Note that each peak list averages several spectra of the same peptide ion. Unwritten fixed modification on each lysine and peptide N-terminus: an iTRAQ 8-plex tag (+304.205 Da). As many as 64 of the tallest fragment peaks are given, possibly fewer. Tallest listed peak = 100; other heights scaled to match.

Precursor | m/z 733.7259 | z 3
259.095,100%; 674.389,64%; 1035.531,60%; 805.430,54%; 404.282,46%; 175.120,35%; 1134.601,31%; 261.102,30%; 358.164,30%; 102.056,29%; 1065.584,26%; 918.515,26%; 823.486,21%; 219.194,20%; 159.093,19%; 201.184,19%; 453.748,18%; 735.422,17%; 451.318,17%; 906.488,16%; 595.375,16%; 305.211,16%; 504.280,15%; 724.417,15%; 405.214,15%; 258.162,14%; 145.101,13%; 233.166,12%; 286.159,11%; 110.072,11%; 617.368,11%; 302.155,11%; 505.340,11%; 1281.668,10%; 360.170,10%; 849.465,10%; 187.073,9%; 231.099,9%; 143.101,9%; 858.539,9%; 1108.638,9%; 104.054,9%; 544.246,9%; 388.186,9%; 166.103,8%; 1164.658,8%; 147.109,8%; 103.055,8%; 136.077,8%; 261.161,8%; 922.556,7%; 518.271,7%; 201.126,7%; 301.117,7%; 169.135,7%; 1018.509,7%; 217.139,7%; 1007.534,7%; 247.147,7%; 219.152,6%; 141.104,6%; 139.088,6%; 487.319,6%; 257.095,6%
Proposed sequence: VTTENGEVFLMGLVTER (99%)
Modified residues: only the fixed ones
Chemical formula: C89[13C]7H159N24[15N]O31S
Theoretical neutral mass: 2198.1560 Da
Protein: Outer membrane lipoprotein DolP (dolP, P64596)
Protein's organism: Escherichia coli
What each peak is: 102.056: imm. E, 104.054: imm. M, 175.120: y1, 187.073: internal GE, 201.126: internal VT, 219.152: internal VF-CO, 231.099: internal TE, 233.166: internal FL-CO, 247.147: internal VF, 261.161: internal FL, 286.159: y2-H2O, 301.117: internal ENG, 302.155: internal LMG, 305.211: cleaved tag, 388.186: y3-NH3, 404.282: b1, 405.214: y3, 487.319: b2-H2O, 504.280: y4, 505.340: b2, 617.368: y5, 674.389: y6, 735.422: b4, 805.430: y7, 849.465: b5, 906.488: b6, 918.515: y8, 1007.534: a7, 1018.509: b7-NH3, 1035.531: b7, 1065.584: y9, 1134.601: b8, 1164.658: y10, 1281.668: b9

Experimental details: The sample analysed here came from Escherichia coli. Frag. method: HCD.